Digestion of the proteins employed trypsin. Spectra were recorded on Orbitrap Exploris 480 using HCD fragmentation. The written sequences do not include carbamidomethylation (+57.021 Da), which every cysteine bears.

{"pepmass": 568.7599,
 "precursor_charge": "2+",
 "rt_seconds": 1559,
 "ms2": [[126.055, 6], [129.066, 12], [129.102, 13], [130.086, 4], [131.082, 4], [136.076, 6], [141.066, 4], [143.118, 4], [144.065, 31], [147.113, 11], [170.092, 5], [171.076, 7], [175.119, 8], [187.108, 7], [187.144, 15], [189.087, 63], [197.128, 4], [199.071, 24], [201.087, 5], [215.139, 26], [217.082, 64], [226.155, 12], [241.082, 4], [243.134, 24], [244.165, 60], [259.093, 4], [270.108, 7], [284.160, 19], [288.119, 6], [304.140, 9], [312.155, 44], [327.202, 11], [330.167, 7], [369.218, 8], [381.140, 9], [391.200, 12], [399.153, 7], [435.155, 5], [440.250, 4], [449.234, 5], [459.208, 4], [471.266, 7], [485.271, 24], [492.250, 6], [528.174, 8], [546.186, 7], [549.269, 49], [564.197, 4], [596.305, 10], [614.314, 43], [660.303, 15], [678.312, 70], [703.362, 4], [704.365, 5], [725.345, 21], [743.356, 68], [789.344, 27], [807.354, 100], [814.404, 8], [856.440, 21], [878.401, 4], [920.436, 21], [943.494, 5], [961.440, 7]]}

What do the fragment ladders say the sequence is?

The neutral mass calculated from the precursor m/z 568.7599 and charge 2+ is 1135.505 Da.

Here is the y series, read from the C-terminus and starting from water plus a proton (19.018):
y1 147.113: +128.095 = K
y2 244.165: +97.052 = P
y3 391.200: +147.035 = M(+15.99)
y4 492.250: +101.050 = T
y5 549.269: +57.019 = G
y6 678.312: +129.043 = E
y7 807.354: +129.042 = E
y8 920.436: +113.082 = L/I
Subtracting the last y ion from MH+: 216.08 = a gap (could be D + T, or E + S, in either order)

b series from the N-terminal end, starting value H+ (1.007):
b2 217.082: +216.075 = a gap (could be D + T, or E + S, in either order)
b3 330.167: +113.085 = L/I
b4 459.208: +129.041 = E

Reading, N- to C-terminus: [gap 216.075]LEEGTM(+15.99)PK (unresolved stretches are given as masses). I and L are not distinguished.

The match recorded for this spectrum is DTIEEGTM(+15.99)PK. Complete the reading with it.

216.075: DT, 216.075 by calculation
Total: 1135.507 Da calculated, 1135.505 Da from the precursor.

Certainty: firm, 99%
Identified fragments: 147.113 is y1 +K; 244.165 is y2 +P; 391.200 is y3 +M(+15.99); 492.250 is y4 +T; 549.269 is y5 +G; 678.312 is y6 +E; 807.354 is y7 +E; 920.436 is y8 +I; 217.082 is b2 +DT; 330.167 is b3 +I; 459.208 is b4 +E; 129.102 is y1-H2O; 130.086 is y1-NH3; 226.155 is y2-H2O; 327.202 is y3-CH4SO; 485.271 is y5-CH4SO; 614.314 is y6-CH4SO; 660.303 is y6-H2O; 743.356 is y7-CH4SO; 789.344 is y7-H2O; 856.440 is y8-CH4SO; 199.071 is b2-H2O; 312.155 is b3-H2O; 189.087 is a2; 187.144 is TI-CO internal; 197.128 is TI-H2O internal; 215.139 is TI internal; 241.082 is EE-H2O internal; 243.134 is IE internal; 259.093 is EE internal; 270.108 is EGT-H2O internal; 288.119 is EGT internal; 435.155 is EGTM(+15.99) internal